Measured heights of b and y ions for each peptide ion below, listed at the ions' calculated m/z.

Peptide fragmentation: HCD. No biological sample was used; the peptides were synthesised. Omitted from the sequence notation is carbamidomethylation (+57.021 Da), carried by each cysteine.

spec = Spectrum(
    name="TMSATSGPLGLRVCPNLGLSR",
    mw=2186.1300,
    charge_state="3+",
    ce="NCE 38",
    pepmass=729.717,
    mzs=[175.119, 233.095, 262.151, 320.127, 432.257, 545.341, 586.322, 671.375, 756.436, 776.443, 804.954, 848.470, 898.994, 916.467, 934.512, 978.028, 1015.535],
    intensities=[0.430, 0.460, 0.040, 0.190, 0.080, 0.040, 0.050, 0.100, 0.210, 0.290, 0.550, 0.750, 0.840, 0.180, 0.380, 1.000, 0.160],
    label=["y1", "b2", "y2", "b3", "y4", "y5", "y10++", "y12++", "y7", "y14++", "y15++", "y16++", "y17++", "y8", "y18++", "y19++", "y9"]
)

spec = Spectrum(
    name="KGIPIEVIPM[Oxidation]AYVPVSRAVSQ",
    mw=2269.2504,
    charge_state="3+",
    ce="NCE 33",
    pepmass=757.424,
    mzs=[147.076, 234.108, 299.208, 369.231, 422.238, 425.773, 471.772, 474.300, 547.818, 583.336, 638.387, 647.347, 710.866, 737.456, 746.416, 843.468, 850.540, 942.537, 1019.082, 1094.628, 1105.600, 1165.665, 1176.637, 1328.728, 1427.797],
    intensities=[0.120, 0.070, 0.040, 0.010, 0.180, 0.040, 0.010, 0.060, 0.090, 0.080, 0.020, 0.070, 0.030, 0.120, 0.050, 1.000, 0.500, 0.110, 0.010, 0.030, 0.030, 0.090, 0.020, 0.020, 0.010],
    label=["y1", "y2", "b3", "b7++", "y8++", "b8++", "y9++", "b9++", "b10++", "b11++", "b6", "y6", "y13++", "b7", "y7", "y8", "b8", "y9", "b19++", "b10", "y10", "b11", "y11", "b12", "b13"]
)

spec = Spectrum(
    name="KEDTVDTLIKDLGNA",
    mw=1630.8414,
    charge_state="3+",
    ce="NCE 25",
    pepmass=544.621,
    mzs=[204.098, 261.119, 287.148, 344.661, 365.708, 373.172, 395.185, 422.250, 451.727, 474.219, 530.288, 572.316, 573.288, 617.325, 629.830, 630.346, 686.372, 688.315, 714.883, 730.409, 771.904, 789.362, 843.493, 902.447, 944.541, 1015.531, 1059.568],
    intensities=[0.140, 0.060, 0.040, 0.120, 0.150, 0.070, 0.230, 0.060, 0.070, 0.140, 0.030, 0.110, 0.340, 0.500, 0.230, 0.110, 0.290, 0.550, 0.560, 0.860, 0.620, 1.000, 0.120, 0.560, 0.050, 0.280, 0.040],
    label=["y2", "y3", "b5++", "b6++", "y7++", "b3", "b7++", "y8++", "b8++", "b4", "y10++", "b10++", "b5", "y6", "b11++", "y12++", "b12++", "b6", "b13++", "y7", "b14++", "b7", "y8", "b8", "y9", "b9", "y10"]
)

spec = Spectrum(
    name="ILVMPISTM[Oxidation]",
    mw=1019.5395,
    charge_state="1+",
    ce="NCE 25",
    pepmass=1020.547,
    mzs=[166.053, 227.175, 267.101, 326.244, 354.133, 457.284, 554.337, 564.270, 667.421, 695.310, 754.453, 794.379, 855.501],
    intensities=[0.010, 0.030, 0.020, 0.130, 0.070, 0.060, 0.080, 1.000, 0.100, 0.260, 0.040, 0.040, 0.030],
    label=["y1", "b2", "y2", "b3", "y3", "b4", "b5", "y5", "b6", "y6", "b7", "y7", "b8"]
)

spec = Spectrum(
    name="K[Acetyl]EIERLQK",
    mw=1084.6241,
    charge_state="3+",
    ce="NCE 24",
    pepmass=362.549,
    mzs=[147.113, 272.682, 275.171, 300.155, 337.203, 349.695, 388.255, 393.745, 406.237, 413.239, 458.267, 470.267, 544.357, 673.399, 698.383, 811.467],
    intensities=[0.270, 0.070, 0.030, 0.240, 0.140, 0.210, 0.030, 0.970, 0.060, 0.060, 1.000, 0.090, 0.060, 0.210, 0.060, 0.080],
    label=["y1", "y4++", "y2", "b2", "y5++", "b5++", "y3", "y6++", "b6++", "b3", "y7++", "b7++", "y4", "y5", "b5", "b6"]
)

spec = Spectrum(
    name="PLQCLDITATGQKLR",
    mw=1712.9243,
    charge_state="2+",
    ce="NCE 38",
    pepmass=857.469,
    mzs=[175.119, 211.144, 288.203, 339.203, 416.298, 437.759, 494.301, 499.233, 544.357, 601.378, 612.317, 688.372, 702.426, 727.344, 752.401, 773.463, 808.943, 840.428, 874.510, 987.595, 1102.621, 1215.706, 1375.736, 1503.795, 1616.879],
    intensities=[0.250, 0.490, 0.080, 0.610, 0.080, 0.030, 0.030, 0.170, 0.030, 0.190, 0.030, 0.020, 0.290, 0.220, 0.020, 0.430, 0.030, 0.040, 1.000, 0.800, 1.000, 0.500, 0.610, 0.180, 0.050],
    label=["y1", "b2", "y2", "b3", "y3", "y8++", "y9++", "b4", "y4", "y5", "b5", "y12++", "y6", "b6", "y13++", "y7", "y14++", "b7", "y8", "y9", "y10", "y11", "y12", "y13", "y14"]
)